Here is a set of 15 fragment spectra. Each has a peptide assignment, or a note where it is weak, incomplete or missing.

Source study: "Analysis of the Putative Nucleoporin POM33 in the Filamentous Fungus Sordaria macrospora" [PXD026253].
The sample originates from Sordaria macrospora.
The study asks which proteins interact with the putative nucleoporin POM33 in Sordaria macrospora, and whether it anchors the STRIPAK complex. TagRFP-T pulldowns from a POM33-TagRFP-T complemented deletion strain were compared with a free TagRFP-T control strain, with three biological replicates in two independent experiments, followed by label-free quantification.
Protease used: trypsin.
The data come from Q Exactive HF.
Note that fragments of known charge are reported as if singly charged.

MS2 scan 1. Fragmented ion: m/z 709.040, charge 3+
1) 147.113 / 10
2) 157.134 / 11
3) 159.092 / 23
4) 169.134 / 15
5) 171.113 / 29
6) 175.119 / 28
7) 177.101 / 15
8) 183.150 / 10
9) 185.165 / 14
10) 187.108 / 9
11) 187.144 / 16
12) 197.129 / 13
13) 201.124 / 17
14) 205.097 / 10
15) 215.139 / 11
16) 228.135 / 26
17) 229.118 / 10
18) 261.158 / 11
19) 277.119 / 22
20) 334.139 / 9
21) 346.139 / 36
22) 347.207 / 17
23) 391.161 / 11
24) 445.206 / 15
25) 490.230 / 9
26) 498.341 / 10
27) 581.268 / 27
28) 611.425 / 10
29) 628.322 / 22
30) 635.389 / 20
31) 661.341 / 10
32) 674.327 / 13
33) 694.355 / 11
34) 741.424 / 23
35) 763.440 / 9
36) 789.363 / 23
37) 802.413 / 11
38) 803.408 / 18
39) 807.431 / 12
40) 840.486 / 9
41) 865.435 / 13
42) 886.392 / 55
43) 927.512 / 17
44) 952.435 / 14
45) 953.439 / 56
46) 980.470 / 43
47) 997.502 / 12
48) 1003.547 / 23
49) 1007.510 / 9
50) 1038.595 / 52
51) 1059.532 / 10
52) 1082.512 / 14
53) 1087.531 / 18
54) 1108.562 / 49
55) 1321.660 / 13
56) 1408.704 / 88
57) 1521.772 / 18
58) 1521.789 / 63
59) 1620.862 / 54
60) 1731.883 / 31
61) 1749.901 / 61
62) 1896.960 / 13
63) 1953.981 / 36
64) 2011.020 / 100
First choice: LGGFEVLSNVKDDDALIYR isolated at M+1 (90%)
Ions assigned: 175.119 (y_1); 635.389 (y_5); 865.435 (y_7); 980.470 (y_8); 1108.562 (y_9); 1321.660 (y_11); 661.341 (y_11++); 1408.704 (y_12); 1521.789 (y_13); 1620.862 (y_14); 1749.901 (y_15); 1896.960 (y_16); 1953.981 (y_17); 2011.020 (y_18); 171.113 (b_2); 228.135 (b_3); 802.413 (y_14-NH3++); 1731.883 (y_15-H2O); 997.502 (y_18-NH3++); 177.101 (internal GF-CO); 201.124 (internal LS); 205.097 (internal GF); 229.118 (internal EV); 277.119 (internal FE); 334.139 (internal GFE); 391.161 (internal GGFE)

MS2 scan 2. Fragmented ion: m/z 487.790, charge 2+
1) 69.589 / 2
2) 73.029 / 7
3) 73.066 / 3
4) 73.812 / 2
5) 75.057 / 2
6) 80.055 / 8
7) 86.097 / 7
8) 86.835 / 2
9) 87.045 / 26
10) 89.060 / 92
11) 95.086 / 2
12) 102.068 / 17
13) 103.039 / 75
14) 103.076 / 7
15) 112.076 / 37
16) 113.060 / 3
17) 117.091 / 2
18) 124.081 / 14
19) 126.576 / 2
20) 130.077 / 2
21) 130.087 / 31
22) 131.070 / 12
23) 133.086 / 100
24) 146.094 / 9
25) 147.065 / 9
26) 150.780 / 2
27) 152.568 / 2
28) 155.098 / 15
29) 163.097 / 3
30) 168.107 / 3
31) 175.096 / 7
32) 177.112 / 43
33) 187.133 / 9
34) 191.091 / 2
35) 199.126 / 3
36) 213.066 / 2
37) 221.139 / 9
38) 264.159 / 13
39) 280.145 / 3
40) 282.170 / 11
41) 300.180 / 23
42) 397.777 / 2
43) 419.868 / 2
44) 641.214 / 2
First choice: none found

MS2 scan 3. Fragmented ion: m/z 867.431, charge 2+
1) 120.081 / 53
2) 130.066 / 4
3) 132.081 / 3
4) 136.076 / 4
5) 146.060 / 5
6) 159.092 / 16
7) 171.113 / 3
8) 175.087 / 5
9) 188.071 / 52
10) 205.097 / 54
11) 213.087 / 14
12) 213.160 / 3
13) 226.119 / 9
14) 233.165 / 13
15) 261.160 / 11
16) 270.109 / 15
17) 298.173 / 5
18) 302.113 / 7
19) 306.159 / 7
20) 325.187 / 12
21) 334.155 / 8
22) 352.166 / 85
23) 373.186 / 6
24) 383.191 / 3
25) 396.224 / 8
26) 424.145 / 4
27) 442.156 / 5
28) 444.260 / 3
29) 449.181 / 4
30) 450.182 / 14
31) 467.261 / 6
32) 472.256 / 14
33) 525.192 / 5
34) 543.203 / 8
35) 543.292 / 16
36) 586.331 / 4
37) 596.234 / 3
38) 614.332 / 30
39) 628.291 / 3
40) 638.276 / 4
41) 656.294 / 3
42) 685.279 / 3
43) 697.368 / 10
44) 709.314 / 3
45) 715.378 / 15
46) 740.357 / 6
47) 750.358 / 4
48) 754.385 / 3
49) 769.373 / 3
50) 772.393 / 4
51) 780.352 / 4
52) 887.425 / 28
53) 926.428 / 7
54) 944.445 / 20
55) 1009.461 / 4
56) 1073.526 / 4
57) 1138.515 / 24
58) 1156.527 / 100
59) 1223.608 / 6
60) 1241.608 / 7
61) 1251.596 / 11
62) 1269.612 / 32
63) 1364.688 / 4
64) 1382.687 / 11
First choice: not identified

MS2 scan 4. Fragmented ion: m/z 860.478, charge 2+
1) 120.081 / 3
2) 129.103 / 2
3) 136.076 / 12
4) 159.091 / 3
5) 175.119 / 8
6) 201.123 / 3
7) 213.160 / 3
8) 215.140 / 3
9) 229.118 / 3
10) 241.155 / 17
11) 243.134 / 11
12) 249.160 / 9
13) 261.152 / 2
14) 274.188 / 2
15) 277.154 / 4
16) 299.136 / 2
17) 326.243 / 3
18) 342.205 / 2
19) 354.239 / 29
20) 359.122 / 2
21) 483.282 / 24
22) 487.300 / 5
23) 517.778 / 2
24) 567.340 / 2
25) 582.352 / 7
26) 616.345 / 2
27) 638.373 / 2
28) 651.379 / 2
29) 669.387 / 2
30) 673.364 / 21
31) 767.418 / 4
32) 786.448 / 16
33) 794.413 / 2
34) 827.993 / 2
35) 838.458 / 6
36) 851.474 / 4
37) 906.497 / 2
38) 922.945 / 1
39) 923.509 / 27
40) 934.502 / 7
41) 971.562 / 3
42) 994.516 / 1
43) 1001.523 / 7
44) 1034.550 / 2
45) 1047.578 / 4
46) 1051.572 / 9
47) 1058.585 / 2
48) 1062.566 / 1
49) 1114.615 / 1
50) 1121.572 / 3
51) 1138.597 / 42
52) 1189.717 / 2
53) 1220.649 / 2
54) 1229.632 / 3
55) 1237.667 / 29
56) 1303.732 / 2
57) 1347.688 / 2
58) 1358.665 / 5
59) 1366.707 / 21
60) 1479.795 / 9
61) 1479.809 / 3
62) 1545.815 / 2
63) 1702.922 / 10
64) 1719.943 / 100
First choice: unidentified

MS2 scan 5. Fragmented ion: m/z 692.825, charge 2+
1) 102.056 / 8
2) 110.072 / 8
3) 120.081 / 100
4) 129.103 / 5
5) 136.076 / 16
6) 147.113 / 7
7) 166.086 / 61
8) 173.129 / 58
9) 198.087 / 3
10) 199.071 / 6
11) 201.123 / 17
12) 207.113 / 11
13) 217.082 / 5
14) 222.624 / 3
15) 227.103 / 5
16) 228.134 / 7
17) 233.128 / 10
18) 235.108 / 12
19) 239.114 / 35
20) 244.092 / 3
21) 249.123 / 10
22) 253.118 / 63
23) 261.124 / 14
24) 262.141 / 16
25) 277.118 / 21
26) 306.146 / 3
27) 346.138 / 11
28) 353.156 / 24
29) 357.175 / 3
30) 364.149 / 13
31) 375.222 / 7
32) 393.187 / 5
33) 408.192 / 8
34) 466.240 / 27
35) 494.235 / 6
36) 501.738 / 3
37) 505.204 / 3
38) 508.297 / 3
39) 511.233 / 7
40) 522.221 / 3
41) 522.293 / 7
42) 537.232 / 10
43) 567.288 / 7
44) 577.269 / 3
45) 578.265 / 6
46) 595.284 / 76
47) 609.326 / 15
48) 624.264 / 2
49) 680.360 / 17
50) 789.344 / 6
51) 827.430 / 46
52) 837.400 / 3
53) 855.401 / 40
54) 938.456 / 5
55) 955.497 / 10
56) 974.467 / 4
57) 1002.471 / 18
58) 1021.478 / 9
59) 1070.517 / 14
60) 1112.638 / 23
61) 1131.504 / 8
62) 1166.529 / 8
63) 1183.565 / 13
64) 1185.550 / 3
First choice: no peptide assigned

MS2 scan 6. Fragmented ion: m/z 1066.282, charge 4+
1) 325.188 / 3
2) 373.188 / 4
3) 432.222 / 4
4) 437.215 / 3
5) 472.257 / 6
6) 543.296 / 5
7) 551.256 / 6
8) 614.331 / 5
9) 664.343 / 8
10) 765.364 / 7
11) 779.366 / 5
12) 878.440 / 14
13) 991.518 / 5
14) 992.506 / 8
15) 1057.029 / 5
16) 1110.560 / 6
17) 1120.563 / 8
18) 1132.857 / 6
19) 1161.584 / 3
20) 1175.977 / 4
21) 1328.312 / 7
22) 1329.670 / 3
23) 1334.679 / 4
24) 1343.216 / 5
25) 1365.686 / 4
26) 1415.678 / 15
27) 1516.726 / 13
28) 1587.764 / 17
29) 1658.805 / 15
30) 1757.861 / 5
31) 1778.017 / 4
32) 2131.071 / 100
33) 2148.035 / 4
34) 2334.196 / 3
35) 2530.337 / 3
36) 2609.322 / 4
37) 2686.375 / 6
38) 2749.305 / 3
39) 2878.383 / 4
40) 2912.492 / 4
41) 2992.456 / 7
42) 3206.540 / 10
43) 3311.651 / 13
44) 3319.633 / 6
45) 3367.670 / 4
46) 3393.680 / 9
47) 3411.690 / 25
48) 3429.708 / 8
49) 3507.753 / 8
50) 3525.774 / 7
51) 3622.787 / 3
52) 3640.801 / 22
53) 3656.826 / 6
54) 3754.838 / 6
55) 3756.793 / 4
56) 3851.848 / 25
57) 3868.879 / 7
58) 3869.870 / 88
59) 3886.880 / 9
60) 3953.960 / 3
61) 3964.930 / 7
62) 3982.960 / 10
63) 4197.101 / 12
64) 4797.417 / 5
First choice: no reliable match

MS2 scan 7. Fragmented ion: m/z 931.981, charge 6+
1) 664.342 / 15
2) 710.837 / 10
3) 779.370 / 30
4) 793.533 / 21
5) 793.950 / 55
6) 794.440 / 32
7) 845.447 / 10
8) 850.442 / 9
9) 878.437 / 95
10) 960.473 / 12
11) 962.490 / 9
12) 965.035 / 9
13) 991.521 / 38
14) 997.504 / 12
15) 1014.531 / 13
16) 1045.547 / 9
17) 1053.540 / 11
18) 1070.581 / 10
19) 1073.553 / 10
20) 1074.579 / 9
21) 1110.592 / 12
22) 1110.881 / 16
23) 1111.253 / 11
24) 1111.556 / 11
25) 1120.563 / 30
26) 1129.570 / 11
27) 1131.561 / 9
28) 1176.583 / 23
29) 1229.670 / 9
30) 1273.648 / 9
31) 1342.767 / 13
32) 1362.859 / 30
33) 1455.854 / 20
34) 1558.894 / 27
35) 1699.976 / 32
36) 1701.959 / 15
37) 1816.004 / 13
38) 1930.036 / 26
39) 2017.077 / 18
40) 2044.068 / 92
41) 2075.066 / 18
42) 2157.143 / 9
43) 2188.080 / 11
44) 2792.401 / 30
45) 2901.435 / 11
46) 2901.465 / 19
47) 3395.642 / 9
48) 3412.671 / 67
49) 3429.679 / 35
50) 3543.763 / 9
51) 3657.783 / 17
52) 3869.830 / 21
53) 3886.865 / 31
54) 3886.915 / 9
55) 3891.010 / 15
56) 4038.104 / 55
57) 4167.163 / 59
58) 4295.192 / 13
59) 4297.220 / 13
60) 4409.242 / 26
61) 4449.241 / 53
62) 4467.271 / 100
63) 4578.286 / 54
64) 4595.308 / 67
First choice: no confident match

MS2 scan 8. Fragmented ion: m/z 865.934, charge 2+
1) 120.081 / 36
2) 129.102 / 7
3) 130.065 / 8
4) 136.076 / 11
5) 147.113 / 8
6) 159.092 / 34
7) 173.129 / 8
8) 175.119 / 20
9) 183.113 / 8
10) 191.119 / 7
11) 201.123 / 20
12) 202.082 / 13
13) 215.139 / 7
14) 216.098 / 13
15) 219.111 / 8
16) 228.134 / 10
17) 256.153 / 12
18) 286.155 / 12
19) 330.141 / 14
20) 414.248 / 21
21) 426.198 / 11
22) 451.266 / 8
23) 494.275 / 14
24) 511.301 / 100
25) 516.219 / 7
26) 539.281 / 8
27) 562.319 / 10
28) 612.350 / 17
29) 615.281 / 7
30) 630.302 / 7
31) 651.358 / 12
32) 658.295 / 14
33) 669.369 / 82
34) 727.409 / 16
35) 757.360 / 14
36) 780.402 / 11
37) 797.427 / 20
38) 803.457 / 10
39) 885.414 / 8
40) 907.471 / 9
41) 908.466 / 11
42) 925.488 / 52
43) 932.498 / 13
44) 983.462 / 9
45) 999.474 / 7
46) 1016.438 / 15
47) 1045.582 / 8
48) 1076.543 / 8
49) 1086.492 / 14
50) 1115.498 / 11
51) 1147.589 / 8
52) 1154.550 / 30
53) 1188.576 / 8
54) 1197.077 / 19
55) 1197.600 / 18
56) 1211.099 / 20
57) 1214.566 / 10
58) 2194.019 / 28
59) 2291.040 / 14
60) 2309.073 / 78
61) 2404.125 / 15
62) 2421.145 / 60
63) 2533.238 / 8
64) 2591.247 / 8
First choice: unknown

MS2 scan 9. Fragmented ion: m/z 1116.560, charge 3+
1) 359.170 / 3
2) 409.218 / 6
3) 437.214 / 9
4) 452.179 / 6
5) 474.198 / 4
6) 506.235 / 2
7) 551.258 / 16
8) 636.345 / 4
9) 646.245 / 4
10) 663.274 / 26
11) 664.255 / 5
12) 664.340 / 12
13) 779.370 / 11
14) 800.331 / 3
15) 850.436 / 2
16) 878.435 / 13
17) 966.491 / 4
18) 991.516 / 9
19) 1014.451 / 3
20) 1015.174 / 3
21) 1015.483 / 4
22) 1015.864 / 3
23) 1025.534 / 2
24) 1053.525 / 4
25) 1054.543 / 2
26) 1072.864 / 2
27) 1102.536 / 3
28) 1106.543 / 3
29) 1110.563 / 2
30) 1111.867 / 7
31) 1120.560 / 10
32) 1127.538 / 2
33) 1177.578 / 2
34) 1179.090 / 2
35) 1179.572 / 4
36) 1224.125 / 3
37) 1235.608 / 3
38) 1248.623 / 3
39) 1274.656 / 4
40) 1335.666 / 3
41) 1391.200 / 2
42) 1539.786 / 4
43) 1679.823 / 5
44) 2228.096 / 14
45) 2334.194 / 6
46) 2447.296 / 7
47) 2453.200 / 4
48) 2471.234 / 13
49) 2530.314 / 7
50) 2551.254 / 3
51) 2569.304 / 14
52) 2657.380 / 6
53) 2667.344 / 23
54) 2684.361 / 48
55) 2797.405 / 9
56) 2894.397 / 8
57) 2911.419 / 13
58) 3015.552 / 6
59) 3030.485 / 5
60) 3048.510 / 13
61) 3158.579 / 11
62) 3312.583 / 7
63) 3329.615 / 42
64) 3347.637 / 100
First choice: unidentified

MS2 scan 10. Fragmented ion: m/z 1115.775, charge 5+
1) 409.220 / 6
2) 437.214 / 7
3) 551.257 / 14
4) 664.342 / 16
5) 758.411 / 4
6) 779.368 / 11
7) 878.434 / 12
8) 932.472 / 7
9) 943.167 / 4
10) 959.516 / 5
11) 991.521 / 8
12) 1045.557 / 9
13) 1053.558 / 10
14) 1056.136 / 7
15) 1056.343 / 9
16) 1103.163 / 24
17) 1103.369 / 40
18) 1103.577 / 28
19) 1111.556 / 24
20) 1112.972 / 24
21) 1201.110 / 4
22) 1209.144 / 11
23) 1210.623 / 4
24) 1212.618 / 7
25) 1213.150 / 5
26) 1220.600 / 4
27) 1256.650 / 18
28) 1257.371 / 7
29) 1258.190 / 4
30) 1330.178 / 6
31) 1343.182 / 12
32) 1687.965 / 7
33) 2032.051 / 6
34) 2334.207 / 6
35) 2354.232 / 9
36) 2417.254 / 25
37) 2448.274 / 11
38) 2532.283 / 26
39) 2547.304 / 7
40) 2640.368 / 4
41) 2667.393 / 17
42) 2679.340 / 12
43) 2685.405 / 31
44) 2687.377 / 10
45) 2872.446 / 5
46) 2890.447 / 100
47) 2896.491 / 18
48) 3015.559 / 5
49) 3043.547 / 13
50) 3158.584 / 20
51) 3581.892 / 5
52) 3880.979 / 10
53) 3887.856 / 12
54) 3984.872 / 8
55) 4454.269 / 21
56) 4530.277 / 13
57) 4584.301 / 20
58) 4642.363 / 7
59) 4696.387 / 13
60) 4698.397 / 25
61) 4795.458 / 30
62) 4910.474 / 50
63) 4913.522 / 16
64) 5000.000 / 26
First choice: none found

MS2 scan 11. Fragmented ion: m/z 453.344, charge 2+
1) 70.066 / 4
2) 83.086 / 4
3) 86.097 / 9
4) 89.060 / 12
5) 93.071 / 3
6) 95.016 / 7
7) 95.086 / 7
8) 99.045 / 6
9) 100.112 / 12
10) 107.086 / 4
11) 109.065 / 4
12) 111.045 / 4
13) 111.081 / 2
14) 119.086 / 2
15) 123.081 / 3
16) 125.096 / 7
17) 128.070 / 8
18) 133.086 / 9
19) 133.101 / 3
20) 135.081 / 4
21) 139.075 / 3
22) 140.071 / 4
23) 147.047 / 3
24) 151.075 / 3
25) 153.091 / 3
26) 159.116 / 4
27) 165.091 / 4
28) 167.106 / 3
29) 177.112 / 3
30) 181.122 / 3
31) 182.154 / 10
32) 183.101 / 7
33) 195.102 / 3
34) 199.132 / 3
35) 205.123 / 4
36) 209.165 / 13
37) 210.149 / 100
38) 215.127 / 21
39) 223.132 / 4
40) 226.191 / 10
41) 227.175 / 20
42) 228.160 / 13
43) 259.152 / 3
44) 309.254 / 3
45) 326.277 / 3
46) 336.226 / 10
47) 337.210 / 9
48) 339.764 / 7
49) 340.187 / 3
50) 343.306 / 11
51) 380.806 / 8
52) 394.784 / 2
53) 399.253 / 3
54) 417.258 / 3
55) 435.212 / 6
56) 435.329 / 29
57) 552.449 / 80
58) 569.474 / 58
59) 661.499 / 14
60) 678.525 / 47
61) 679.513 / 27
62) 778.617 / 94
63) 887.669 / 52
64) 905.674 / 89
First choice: none found

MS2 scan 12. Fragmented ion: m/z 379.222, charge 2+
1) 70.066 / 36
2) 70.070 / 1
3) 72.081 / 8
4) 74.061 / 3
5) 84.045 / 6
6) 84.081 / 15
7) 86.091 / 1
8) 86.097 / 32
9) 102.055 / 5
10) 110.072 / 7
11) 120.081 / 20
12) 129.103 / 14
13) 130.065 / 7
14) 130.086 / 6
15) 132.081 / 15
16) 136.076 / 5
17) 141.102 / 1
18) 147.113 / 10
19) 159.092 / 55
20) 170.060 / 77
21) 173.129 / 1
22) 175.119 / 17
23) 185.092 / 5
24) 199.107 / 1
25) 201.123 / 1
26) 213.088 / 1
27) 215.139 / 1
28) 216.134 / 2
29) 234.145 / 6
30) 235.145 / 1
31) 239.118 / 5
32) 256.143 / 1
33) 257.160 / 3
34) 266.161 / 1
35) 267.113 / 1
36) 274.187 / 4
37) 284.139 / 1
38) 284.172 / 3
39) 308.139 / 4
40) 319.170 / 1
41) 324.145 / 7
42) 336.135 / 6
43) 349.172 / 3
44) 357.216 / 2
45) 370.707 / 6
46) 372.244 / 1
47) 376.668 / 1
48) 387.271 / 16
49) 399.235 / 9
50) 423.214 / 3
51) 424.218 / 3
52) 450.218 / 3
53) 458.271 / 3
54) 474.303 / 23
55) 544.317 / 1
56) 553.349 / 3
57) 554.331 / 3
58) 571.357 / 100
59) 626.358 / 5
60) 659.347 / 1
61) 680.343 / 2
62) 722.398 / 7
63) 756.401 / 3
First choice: no reliable match

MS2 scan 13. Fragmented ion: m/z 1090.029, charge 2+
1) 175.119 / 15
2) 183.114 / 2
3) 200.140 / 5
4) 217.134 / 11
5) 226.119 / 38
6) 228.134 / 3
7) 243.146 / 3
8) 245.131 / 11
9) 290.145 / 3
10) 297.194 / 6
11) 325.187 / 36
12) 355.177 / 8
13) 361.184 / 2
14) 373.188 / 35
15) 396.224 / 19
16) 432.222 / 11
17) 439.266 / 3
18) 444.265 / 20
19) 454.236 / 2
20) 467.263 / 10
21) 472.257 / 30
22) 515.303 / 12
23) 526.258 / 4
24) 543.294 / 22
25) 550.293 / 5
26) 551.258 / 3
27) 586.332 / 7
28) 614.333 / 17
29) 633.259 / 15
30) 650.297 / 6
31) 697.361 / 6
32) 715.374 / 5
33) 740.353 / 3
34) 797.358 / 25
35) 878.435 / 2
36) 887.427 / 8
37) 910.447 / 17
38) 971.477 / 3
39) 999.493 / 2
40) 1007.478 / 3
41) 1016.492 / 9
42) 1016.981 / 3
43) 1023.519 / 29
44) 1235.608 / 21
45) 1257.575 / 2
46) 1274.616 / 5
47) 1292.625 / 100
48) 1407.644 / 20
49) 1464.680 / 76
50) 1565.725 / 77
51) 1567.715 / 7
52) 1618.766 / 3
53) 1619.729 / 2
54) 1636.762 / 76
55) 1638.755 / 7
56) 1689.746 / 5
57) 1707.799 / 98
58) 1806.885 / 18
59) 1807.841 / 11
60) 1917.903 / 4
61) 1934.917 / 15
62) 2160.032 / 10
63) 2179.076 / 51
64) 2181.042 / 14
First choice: unknown

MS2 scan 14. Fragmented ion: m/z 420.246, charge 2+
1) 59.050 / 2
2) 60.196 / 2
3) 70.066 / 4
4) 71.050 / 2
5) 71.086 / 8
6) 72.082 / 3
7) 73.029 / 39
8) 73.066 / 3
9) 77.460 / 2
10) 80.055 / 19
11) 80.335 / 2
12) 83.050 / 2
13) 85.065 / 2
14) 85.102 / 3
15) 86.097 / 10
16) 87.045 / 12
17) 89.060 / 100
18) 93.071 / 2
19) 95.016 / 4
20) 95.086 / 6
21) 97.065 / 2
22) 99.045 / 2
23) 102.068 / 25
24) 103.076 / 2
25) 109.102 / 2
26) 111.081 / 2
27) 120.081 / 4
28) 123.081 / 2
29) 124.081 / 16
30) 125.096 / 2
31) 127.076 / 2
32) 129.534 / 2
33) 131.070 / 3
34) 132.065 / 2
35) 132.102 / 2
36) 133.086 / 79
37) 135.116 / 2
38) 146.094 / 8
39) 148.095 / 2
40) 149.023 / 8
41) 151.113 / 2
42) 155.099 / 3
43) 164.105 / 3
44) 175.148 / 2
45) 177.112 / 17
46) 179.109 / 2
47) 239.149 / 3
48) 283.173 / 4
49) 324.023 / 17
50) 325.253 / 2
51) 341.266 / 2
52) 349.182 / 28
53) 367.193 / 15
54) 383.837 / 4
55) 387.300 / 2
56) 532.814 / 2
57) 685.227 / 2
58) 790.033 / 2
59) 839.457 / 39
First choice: unknown

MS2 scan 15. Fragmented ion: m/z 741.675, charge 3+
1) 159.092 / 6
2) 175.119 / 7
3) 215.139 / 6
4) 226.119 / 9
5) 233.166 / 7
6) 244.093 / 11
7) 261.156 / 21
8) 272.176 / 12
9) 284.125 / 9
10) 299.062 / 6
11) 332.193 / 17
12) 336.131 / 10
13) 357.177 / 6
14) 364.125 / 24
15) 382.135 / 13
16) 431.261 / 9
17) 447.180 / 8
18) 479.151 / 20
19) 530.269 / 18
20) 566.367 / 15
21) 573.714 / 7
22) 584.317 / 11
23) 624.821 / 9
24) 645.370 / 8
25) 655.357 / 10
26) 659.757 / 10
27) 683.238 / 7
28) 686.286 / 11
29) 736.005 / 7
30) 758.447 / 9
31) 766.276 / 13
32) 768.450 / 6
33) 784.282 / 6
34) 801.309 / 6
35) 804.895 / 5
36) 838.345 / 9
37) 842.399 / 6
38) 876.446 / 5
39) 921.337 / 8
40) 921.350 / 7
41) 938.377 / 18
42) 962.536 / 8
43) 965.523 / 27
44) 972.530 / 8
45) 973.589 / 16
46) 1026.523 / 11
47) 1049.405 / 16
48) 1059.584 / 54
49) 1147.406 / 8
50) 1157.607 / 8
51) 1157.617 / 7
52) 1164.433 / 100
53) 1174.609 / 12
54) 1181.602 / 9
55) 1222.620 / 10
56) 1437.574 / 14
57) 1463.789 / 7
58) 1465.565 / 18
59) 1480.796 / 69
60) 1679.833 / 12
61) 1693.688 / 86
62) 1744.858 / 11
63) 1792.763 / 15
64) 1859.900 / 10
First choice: no peptide assigned